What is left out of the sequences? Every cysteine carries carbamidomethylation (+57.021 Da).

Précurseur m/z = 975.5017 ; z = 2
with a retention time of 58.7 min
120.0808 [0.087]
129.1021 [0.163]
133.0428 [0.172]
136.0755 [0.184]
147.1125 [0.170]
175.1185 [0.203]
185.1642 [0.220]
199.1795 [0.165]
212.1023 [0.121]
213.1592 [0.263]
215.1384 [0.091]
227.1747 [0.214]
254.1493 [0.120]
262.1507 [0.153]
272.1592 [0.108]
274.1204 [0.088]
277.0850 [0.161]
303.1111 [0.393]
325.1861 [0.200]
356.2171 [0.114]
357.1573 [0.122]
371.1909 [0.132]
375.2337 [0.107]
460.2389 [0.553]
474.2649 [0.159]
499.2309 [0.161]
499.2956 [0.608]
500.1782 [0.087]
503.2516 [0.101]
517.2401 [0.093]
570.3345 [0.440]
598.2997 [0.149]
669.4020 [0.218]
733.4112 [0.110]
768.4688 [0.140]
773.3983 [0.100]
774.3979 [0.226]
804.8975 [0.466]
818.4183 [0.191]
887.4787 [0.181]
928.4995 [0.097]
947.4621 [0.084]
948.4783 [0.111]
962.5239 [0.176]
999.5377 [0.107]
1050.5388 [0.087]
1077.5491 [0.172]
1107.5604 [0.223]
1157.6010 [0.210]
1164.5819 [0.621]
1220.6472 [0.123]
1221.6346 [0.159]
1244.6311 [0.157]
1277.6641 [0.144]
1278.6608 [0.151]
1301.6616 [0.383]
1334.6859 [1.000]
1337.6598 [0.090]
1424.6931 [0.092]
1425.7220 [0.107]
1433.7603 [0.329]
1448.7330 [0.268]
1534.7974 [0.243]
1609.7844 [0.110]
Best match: AACLTVGLSDTQSSALLSR (prob. 99%)
Mods: only the fixed ones; Precursor error: +0.0 ppm; Bonds covered: 12 of 18; Protein: Glutathione S-transferase kappa (LOC116291424, A0A6P8HHN1)
Ion assignments:
120.0808 [0.087] <?>
129.1021 [0.163] <?>
133.0428 [0.172] <C(cam) immonium>
136.0755 [0.184] <?>
147.1125 [0.170] <?>
175.1185 [0.203] <y1>
185.1642 [0.220] <?>
199.1795 [0.165] <?>
212.1023 [0.121] <?>
213.1592 [0.263] <?>
215.1384 [0.091] <?>
227.1747 [0.214] <?>
254.1493 [0.120] <int SAL-H2O>
262.1507 [0.153] <y2>
272.1592 [0.108] <int SAL>
274.1204 [0.088] <?>
277.0850 [0.161] <?>
303.1111 [0.393] <b3>
325.1861 [0.200] <?>
356.2171 [0.114] <?>
357.1573 [0.122] <?>
371.1909 [0.132] <?>
375.2337 [0.107] <y3>
460.2389 [0.553] <?>
474.2649 [0.159] <?>
499.2309 [0.161] <b5-H2O>
499.2956 [0.608] <?>
500.1782 [0.087] <?>
503.2516 [0.101] <?>
517.2401 [0.093] <b5>
570.3345 [0.440] <?>
598.2997 [0.149] <b6-H2O>
669.4020 [0.218] <?>
733.4112 [0.110] <y7>
768.4688 [0.140] <?>
773.3983 [0.100] <?>
774.3979 [0.226] <?>
804.8975 [0.466] <?>
818.4183 [0.191] <?>
887.4787 [0.181] <?>
928.4995 [0.097] <?>
947.4621 [0.084] <?>
948.4783 [0.111] <?>
962.5239 [0.176] <y9>
999.5377 [0.107] <?>
1050.5388 [0.087] <?>
1077.5491 [0.172] <y10>
1107.5604 [0.223] <?>
1157.6010 [0.210] <?>
1164.5819 [0.621] <y11>
1220.6472 [0.123] <?>
1221.6346 [0.159] <?>
1244.6311 [0.157] <?>
1277.6641 [0.144] <y12>
1278.6608 [0.151] <y12 iso1>
1301.6616 [0.383] <?>
1334.6859 [1.000] <y13>
1337.6598 [0.090] <?>
1424.6931 [0.092] <?>
1425.7220 [0.107] <?>
1433.7603 [0.329] <y14>
1448.7330 [0.268] <?>
1534.7974 [0.243] <y15>
1609.7844 [0.110] <?>

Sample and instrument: The analysed material came from Actinia fragacea. Experimental condition: material: nematocysts; extract: SDT buffer protein extract, trypsin digest. The protease used was trypsin. Spectrometer: Q Exactive HF.